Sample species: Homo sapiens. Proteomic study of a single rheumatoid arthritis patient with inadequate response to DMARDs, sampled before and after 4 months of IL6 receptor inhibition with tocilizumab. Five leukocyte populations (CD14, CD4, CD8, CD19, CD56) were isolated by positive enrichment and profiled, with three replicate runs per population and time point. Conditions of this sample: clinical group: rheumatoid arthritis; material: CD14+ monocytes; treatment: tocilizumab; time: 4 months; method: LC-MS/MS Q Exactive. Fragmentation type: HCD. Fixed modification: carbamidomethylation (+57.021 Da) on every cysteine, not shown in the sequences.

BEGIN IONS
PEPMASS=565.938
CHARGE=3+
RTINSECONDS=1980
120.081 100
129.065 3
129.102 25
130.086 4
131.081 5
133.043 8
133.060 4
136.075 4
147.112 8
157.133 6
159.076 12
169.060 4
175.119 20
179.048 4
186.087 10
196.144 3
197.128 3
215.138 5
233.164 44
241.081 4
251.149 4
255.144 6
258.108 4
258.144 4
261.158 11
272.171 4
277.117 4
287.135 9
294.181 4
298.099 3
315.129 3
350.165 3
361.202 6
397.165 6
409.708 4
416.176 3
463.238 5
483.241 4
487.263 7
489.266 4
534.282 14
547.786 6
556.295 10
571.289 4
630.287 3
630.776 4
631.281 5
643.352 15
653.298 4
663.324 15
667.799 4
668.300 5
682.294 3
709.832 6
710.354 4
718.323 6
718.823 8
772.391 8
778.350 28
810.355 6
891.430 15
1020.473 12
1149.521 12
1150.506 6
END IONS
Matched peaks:
120.081 → imm(F)
131.081 → int(TG-CO)
133.043 → imm(C(cam))
159.076 → int(TG)
175.119 → y1
186.087 → int(GQ)
197.128 → int(LT-H2O)
215.138 → int(LT)
233.164 → a2
258.108 → int(QE)
261.158 → b2
287.135 → int(TGQ)
315.129 → int(GQE)
416.176 → int(TGQE)
463.238 → y3
534.282 → y4
630.287 → y10-H2O++
630.776 → y10-NH3++
631.281 → y10-NH3++ M+1
663.324 → y5
667.799 → y11++
668.300 → y11++ M+1
718.323 → y12++
718.823 → y12++ M+1
778.350 → y6
891.430 → y7
1020.473 → y8
1149.521 → y9
Candidate sequences:
1) FLTGQEEIDEACKR | 0.99
Mods: only the fixed ones; Formula: C71H114N20O26S; Monoisotopic mass: 1694.7934 Da; Bonds covered: 10 of 13; Source protein: ATP-dependent RNA helicase DHX15 (DHX15, O43143); Protein positions: 355-368; Protein's organism: Homo sapiens; Measured neutral mass: 1694.792 Da; Residues whose order the peaks leave open: F1-L2, G4-Q5, C12-K13